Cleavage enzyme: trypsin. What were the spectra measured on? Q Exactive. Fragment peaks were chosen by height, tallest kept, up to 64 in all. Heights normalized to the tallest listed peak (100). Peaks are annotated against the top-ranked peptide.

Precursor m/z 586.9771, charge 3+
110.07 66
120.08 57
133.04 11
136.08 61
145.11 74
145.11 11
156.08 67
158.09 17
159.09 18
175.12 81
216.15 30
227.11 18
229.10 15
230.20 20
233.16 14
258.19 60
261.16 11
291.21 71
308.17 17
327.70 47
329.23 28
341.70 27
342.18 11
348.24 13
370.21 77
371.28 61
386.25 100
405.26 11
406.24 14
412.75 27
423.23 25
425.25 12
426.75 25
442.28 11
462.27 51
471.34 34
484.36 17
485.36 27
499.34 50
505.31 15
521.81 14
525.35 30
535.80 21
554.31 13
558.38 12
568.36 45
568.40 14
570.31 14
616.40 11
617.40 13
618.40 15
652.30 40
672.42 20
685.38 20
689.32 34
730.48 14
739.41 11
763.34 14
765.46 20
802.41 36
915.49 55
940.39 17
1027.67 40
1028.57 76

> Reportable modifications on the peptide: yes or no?
Yes. Modification list: an iTRAQ 4-plex tag on the N-terminus.

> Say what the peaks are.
[(156.08, "y_1"), (227.11, "y_2"), (689.32, "y_6"), (341.70, "b_4^2"), (739.41, "b_5"), (370.21, "b_5^2"), (426.75, "b_6^2"), (462.27, "b_7^2"), (535.80, "b_8^2"), (685.38, "b_11^2"), (308.17, "HGI internal"), (110.07, "imm(H)"), (120.08, "imm(F)"), (136.08, "imm(Y)"), (145.11, "cleaved tag")]

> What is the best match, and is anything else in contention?
(+144.10)-RFPHGIAFLADYAH (confidence 0.99)

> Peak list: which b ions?
b4, b5, b6, b7, b8 and b11.